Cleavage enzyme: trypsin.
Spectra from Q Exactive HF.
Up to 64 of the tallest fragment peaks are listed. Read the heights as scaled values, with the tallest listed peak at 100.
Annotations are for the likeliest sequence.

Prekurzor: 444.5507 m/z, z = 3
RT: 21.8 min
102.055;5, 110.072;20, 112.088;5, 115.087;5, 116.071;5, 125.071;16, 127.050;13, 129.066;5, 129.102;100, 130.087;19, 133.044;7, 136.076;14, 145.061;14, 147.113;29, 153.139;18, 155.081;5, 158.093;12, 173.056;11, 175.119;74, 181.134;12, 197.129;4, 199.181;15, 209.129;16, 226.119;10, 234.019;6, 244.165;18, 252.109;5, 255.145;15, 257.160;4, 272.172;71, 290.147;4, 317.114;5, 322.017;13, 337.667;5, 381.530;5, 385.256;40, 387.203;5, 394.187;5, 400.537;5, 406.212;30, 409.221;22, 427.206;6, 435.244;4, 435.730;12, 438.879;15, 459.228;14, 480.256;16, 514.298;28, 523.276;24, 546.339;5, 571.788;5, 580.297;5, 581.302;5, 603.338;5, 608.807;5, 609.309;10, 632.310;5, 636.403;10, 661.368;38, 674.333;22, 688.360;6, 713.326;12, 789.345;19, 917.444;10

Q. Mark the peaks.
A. y1 (175.119); y2 (272.172); y3 (385.256); y4 (514.298); y5 (674.333); y5(2+) (337.667); y6 (789.345); y7 (917.444); y7(2+) (459.228); y8(2+) (523.276); y9(2+) (580.297); y9(3+) (387.203); y10(2+) (608.807); b2 (173.056); y1-17 (158.093); y2-17 (255.145); y9-17(2+) (571.788); a2 (145.061); p-17(3+) (438.879); immonium E (102.055); immonium R-17 (112.088); immonium C(cam) (133.044)

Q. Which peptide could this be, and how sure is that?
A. DGNKKDC[+57.0215]ELPR (0.99)